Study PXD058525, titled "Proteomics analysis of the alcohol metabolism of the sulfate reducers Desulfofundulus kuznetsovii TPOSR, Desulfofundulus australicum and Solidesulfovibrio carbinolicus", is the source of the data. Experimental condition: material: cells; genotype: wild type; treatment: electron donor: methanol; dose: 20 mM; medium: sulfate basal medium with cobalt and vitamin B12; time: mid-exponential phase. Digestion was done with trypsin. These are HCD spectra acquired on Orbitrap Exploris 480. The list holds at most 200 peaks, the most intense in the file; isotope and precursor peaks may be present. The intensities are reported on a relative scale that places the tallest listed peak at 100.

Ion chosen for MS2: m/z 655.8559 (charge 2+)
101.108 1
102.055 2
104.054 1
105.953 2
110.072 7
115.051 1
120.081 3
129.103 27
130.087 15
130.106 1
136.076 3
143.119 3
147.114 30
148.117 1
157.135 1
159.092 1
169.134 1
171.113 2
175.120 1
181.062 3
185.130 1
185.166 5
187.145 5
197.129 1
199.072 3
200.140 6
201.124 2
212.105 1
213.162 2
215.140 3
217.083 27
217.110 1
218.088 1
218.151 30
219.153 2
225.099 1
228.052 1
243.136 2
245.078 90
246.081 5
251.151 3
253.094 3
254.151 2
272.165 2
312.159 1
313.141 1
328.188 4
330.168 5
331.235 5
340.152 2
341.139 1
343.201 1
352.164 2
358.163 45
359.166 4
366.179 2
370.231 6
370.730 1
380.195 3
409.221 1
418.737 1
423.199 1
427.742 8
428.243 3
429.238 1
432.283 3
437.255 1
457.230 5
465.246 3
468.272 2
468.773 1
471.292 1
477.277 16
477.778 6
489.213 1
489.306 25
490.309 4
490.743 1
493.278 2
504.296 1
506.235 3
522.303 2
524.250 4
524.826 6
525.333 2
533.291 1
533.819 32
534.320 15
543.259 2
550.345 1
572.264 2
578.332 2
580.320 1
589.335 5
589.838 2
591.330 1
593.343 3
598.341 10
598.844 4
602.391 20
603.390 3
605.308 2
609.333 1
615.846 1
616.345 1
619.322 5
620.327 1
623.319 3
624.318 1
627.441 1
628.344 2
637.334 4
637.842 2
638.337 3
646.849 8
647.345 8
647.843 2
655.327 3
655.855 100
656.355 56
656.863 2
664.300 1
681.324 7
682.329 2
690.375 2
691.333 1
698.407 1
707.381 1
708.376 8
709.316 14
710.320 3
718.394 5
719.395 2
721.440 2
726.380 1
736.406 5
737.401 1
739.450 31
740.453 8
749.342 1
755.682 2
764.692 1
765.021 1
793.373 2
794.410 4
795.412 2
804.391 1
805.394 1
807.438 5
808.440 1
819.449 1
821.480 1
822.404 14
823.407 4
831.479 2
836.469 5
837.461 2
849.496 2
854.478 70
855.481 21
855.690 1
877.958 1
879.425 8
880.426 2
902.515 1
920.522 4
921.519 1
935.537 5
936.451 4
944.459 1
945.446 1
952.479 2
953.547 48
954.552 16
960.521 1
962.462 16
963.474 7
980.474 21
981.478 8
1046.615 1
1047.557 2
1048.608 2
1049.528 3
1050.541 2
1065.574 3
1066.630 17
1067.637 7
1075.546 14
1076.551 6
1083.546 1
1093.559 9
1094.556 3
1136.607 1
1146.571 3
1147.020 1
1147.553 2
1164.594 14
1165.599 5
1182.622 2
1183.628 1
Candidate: DELVDHLGTIAK (99%)
Calculated monoisotopic mass: 1309.6878 Da | Mass error: +7.2 ppm | Matched intensity: 86%
Peak annotations: precursor²⁺ = 655.855; b2 = 245.078; y8 = 854.478; precursor²⁺ iso1 = 656.355; y9 = 953.547; b3 = 358.163; y10²⁺ = 533.819; y7 = 739.450; y2 = 218.151; y1 = 147.114; y1-H2O = 129.103; a2 = 217.083; y5 = 489.306; b9 = 980.474; y8 iso1 = 855.481; y6 = 602.391; y10 = 1066.630; y9 iso1 = 954.552; b9-H2O = 962.462; y9²⁺ = 477.277; y1-NH3 = 130.087; y10²⁺ iso1 = 534.320; b7 = 822.404; b6 = 709.316; b11 = 1164.594; b10-H2O = 1075.546; y11²⁺ = 598.341; b10 = 1093.559; y7 iso1 = 740.453; b9 iso1 = 981.478; precursor-NH3²⁺ = 647.345; precursor-H2O²⁺ = 646.849; y8²⁺ = 427.742; b8 = 879.425; imm H = 110.072; b9-H2O iso1 = 963.474; y10 iso1 = 1067.637; a6 = 681.324; b10-H2O iso1 = 1076.551; y2-H2O = 200.140; y7²⁺ = 370.231; y9²⁺ iso1 = 477.778; internal TI-CO = 187.145; internal LV-CO = 185.166; b11 iso1 = 1165.599; y11-H2O²⁺ = 589.335; y8-H2O = 836.469; y9-H2O = 935.537; b4 = 457.230; y3 = 331.235; a3 = 330.168; b2 iso1 = 246.081; y11²⁺ iso1 = 598.844; internal LVD = 328.188; b3 iso1 = 359.166; a7 = 794.410; y5 iso1 = 490.309; b7 iso1 = 823.407; b10 iso1 = 1094.556; y8²⁺ iso1 = 428.243; internal DH = 253.094; y4 = 432.283; internal LG-CO = 143.119; y6 iso1 = 603.390; b6 iso1 = 710.320; internal TI = 215.140; internal LVDH = 465.246; internal HL = 251.151; internal DHL = 366.179; internal LV = 213.162; y11-H2O²⁺ iso1 = 589.838; b8 iso1 = 880.426; a9 = 952.479; y7-H2O = 721.440; y2 iso1 = 219.153; internal LG = 171.113; b5 = 572.264; y2-NH3 = 201.124; b3-H2O = 340.152; imm E = 102.055; y9-H2O²⁺ = 468.272; precursor²⁺ iso2 = 656.863; internal VDH = 352.164; a7 iso1 = 795.412; internal EL = 243.136; precursor-NH3²⁺ iso1 = 647.843; a6 iso1 = 682.329; y8-H2O²⁺ = 418.737; a4 = 429.238; y7²⁺ iso1 = 370.730; b9²⁺ = 490.743; a2 iso1 = 218.088; imm K = 101.108; y5-H2O = 471.292; internal DH-CO = 225.099; y1-H2O iso1 = 130.106; internal TI-H2O = 197.129; internal GTIA = 343.201; internal IA = 185.130; internal HLGT = 409.221; y9-H2O²⁺ iso1 = 468.773; y1 iso1 = 148.117; b7-H2O = 804.391; internal DHLG = 423.199; b7-H2O iso1 = 805.394; internal IA-CO = 157.135; a11 = 1136.607